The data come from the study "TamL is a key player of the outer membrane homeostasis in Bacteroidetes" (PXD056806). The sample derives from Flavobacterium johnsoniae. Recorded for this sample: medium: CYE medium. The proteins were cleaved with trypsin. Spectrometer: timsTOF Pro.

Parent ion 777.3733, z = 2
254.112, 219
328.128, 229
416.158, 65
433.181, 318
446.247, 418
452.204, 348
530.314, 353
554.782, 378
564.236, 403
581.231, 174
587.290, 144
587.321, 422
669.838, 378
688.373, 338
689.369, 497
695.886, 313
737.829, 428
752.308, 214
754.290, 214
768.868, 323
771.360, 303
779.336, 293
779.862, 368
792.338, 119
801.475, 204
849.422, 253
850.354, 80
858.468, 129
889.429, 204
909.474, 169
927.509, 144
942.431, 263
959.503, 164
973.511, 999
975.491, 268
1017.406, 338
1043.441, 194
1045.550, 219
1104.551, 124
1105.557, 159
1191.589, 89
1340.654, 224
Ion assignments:
| m/z | ion |
|---|---|
| 530.31 | y4+ |
| 581.23 | b5+ |
| 587.29 | y11-H2O++ |
| 587.32 | y5+ |
| 669.84 | y12++ |
| 688.37 | y6+ |
| 768.87 | prec-NH3++ |
| 858.47 | y8+ |
| 973.51 | y9+ |
| 1104.55 | y10+ |
| 1105.56 | y10+ 13C |
| 1191.59 | y11+ |
ID: TNFSMN(deam)GLTGNQIR [probable, 95%]
Error: +1.1 ppm
Intensity explained: 32%
Organism: Flavobacterium johnsoniae
Measured neutral mass: 1552.732 Da